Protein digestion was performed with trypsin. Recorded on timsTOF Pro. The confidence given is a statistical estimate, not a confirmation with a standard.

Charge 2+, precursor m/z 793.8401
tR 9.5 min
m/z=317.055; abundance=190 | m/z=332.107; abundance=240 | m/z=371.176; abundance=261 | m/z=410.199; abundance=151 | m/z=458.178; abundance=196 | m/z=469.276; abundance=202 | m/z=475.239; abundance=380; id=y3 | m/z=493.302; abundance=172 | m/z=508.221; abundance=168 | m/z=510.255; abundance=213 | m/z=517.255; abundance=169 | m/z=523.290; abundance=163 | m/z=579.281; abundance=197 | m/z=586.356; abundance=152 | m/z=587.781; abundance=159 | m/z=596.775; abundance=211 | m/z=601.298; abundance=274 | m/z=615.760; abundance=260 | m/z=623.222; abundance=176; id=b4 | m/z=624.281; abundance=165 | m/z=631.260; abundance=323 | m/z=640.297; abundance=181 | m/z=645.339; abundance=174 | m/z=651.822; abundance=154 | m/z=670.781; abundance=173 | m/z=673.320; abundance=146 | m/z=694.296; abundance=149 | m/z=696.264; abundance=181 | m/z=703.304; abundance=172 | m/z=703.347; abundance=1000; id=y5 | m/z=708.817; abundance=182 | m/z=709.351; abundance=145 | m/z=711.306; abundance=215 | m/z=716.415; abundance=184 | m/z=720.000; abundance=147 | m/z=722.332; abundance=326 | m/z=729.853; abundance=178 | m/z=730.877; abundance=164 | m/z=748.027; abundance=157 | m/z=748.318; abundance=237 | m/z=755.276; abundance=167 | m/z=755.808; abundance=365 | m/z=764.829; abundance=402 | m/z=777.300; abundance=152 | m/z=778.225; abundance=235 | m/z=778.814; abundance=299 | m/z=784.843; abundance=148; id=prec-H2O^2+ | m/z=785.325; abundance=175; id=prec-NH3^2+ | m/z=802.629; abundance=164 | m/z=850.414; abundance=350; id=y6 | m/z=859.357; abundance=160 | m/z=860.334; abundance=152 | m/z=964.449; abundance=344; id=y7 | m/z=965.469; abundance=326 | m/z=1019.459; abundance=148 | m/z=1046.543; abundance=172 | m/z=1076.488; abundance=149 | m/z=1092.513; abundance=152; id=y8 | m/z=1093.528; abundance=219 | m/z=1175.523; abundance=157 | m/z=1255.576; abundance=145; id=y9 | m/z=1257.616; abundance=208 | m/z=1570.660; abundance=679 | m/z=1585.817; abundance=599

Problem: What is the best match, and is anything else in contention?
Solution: (+57.02)-NC(+57.02)YQNFLDYHR 0.85 or something else 0.15

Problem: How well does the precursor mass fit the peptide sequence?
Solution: With a calculated m/z of 793.8439, the error comes to -4.8 ppm.